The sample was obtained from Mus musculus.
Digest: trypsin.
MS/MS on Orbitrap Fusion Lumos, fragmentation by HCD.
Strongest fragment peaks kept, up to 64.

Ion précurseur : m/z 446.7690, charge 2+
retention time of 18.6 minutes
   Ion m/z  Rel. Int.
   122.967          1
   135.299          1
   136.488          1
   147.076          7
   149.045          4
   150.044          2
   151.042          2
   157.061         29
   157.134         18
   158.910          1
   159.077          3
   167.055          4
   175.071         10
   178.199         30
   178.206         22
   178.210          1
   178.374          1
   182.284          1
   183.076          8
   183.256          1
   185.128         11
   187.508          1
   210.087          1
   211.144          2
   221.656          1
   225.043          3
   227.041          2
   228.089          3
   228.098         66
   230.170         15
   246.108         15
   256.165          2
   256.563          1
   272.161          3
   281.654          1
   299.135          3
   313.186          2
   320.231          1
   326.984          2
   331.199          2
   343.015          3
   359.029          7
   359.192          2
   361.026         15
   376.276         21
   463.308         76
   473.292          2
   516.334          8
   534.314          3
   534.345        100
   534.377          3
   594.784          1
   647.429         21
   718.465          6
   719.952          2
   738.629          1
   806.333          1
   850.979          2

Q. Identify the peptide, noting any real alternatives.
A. SSALASK[+229.1629]
Est. probability: 0.98
Alternatives: n/a

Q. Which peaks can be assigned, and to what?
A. {"y3": 534.345, "y2": 463.308, "b3-H2O": 228.098, "b2-H2O": 157.061, "y4": 647.429, "y1": 376.276, "internal-AL-CO": 157.134, "b3": 246.108, "whole tag": 230.170, "internal-AL": 185.128, "b2": 175.071, "y3-H2O": 516.334, "a2": 147.076, "y5": 718.465, "internal-SA": 159.077, "internal-SAL": 272.161, "b4": 359.192, "a4": 331.199, "internal-ALA": 256.165}

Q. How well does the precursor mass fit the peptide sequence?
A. The m/z calculates to 446.7687, so the error is +0.7 ppm.

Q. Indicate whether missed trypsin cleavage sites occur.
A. Missed sites: 0.